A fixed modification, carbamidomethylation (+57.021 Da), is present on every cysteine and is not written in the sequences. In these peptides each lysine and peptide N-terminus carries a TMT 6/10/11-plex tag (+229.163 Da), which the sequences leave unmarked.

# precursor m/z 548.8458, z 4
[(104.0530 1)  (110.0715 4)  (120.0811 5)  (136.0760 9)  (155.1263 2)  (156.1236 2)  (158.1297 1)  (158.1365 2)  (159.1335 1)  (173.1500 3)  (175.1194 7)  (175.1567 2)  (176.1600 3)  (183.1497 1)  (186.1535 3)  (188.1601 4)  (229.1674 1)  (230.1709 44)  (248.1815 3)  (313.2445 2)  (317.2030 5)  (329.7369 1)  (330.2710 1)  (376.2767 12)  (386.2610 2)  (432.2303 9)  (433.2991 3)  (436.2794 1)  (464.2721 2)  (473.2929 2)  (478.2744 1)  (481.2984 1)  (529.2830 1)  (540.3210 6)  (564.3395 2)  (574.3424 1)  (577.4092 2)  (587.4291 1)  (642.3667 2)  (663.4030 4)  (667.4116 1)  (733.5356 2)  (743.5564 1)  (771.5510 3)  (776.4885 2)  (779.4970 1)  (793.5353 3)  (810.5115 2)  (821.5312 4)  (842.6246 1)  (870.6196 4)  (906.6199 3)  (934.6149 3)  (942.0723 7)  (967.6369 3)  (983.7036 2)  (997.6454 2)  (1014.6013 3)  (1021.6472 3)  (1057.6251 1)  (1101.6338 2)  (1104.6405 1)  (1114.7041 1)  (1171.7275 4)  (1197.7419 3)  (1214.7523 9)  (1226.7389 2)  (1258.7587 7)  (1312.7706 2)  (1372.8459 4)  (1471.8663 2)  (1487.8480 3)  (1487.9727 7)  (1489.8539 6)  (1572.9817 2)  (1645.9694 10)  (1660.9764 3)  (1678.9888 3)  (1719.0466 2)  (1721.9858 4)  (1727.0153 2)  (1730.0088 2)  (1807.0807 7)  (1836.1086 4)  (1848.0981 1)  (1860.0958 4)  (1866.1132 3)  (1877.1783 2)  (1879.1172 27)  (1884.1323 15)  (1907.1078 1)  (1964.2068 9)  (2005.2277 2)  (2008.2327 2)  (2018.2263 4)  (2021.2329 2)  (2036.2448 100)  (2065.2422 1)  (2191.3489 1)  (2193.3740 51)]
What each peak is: 376.28 y1, 733.54 y2, 967.64 y4, 1114.70 y5, 1171.73 y6, 1258.76 y7, 317.20 b1, 464.27 b2, 821.53 b3, 934.61 b4, 1021.65 b5, 1312.77 b8, 436.28 a2, 793.54 a3, 906.62 a4, 120.08 imm. F, 230.17 intact tag
Proposed sequence: SFKLSGFSFKK [very likely, 90%]
PTMs: only the fixed ones
Chemical formula: C94[13C]16H174N18[15N]4O23
Matched intensity: 20%
Protein match: Myristoylated alanine-rich C-kinase substrate (MARCKS, P29966)
Location: 163-173
Taxon: Homo sapiens
Residues whose order the peaks leave open: none

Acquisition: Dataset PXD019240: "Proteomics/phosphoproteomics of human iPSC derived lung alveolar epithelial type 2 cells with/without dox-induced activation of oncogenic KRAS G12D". Sample species: Homo sapiens. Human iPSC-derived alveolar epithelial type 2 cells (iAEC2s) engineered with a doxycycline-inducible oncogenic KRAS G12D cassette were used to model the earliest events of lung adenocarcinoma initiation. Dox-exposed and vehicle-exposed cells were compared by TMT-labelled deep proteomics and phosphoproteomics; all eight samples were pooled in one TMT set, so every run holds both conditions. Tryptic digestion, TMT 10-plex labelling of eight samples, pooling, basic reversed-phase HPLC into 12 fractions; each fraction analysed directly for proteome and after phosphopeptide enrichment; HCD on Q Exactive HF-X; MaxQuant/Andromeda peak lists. Experimental condition: strain: iPSC line with NKX2-1 GFP and SFTPC tdTomato reporters; material: iPSC-derived alveolar epithelial type 2 cells; genotype: doxycycline-inducible KRAS G12D in AAVS1; extract: whole proteome; tmt mix: doxycycline vs vehicle. Proteolytic enzyme: trypsin. Spectra were acquired on Q Exactive HF-X. Fragments with a clear isotope pattern were recalculated as singly charged ions.